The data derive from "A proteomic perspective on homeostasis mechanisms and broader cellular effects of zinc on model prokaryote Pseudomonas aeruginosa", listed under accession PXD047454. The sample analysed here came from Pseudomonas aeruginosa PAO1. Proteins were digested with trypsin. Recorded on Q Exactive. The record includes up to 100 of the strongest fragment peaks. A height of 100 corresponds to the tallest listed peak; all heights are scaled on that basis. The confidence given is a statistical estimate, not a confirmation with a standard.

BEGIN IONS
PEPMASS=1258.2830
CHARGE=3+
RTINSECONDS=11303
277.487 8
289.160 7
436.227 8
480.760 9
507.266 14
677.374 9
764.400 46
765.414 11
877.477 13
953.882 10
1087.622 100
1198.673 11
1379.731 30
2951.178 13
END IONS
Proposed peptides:
1. VLHSFQEGPGTLITIDDEEESMEQPIISGIAFNR (60%)
Observed mass: 3771.827 Da
Peak labels: {"y2": 289.160, "y3": 436.227, "y4": 507.266, "y6": 677.374, "y7": 764.400, "y8": 877.477, "y10": 1087.622, "y11-NH3": 1198.673, "b13": 1379.731}